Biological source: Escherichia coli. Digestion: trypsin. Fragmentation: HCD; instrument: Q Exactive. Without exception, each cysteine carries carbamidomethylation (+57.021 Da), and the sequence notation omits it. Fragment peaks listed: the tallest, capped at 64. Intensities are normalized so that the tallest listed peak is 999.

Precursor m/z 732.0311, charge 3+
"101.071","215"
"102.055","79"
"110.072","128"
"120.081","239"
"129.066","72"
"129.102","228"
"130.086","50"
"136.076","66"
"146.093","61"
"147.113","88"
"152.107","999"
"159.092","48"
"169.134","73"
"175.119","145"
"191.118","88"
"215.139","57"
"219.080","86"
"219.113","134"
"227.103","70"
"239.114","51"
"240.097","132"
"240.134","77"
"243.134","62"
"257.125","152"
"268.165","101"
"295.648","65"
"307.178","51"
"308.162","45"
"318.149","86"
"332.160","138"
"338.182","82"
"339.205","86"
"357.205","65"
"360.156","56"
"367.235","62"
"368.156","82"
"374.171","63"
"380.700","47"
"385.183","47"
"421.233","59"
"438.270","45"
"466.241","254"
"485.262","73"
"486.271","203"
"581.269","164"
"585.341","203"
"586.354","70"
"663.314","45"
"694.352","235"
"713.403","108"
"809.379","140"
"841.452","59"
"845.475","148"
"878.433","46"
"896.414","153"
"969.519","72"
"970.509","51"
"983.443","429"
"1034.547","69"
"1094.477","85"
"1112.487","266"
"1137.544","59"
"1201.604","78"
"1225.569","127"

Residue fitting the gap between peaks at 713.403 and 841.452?
The gap equals 128.049 and corresponds to glutamine (Q), which has a residue mass of 128.059.

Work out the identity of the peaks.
[(175.12, "y1 +R"), (338.18, "y2 +Y"), (466.24, "y3 +Q"), (581.27, "y4 +D"), (694.35, "y5 +L"), (809.38, "y6 +D"), (896.41, "y7 +S"), (983.44, "y8 +S"), (1112.49, "y9 +E"), (1225.57, "y10 +L"), (219.11, "b2 +FA"), (486.27, "b4 +AK(cr)"), (585.34, "b5 +V"), (713.40, "b6 +Q"), (357.21, "b6^2"), (841.45, "b7 +Q"), (421.23, "b7^2"), (969.52, "b8 +Q"), (485.26, "b8^2"), (1094.48, "y9-H2O"), (191.12, "a2"), (215.14, "int. LE-CO"), (243.13, "int. LE"), (257.13, "int. QQ"), (268.17, "int. AK(cr)"), (339.21, "int. AAK(cr)"), (367.24, "int. AK(cr)V"), (385.18, "int. QQQ"), (438.27, "int. AAK(cr)V"), (101.07, "immonium Q"), (102.06, "immonium E"), (120.08, "immonium F"), (136.08, "immonium Y")]

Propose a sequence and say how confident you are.
FAAK(cr)VQQQLESSDLDQYR, 99%

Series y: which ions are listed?
y1, y2, y3, y4, y5, y6, y7, y8, y9 and y10.